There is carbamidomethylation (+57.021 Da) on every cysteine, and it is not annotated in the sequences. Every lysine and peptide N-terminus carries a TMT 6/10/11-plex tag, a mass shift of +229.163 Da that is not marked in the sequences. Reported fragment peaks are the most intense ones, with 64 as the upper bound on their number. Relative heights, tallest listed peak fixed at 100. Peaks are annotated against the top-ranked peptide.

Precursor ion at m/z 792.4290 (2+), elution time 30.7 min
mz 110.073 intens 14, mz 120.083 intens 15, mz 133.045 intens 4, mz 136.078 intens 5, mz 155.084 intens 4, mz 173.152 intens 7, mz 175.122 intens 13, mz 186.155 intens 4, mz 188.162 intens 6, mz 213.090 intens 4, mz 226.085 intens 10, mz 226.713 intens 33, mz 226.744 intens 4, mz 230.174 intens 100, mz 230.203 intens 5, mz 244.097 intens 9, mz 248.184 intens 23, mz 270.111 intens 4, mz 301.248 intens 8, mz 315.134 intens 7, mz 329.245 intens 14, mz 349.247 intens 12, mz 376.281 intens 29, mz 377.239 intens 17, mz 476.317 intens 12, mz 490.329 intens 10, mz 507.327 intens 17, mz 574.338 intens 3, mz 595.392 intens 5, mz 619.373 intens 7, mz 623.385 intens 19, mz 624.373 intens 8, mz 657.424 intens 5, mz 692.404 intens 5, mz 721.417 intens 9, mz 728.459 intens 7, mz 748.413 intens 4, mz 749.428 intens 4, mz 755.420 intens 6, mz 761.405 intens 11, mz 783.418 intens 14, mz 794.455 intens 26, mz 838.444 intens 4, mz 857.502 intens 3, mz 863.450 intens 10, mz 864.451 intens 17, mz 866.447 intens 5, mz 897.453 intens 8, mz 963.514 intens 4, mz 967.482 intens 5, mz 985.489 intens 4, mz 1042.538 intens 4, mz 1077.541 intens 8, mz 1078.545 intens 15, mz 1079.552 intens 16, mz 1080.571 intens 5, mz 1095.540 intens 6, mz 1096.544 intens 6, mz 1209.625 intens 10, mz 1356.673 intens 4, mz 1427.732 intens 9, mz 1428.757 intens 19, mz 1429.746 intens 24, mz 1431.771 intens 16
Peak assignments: 376.281 y1; 507.327 y2; 721.417 y4; 377.239 b1; 490.329 b2; 619.373 b3; 748.413 b4; 863.450 b5; 1077.541 b7; 349.247 a1; 783.418 precursor-H2O²⁺; 120.083 immonium F; 230.174 whole tag
Possible sequences:
1. FLEEDVDMK [0.99]
PTMs: only the fixed ones; Molecular formula: C65[13C]8H116N12[15N]2O22S; Error: +7.3 ppm; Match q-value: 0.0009; From protein: Cytochrome P450 98A3 (CYP98A3, O22203); Taxon: Arabidopsis thaliana; Neutral mass: 1582.843 Da

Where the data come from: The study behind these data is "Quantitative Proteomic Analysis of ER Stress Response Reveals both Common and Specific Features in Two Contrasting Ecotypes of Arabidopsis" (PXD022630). The sample derives from Arabidopsis thaliana. Sample details: material: whole seedlings. enzyme=trypsin. Measured on Q Exactive (HCD).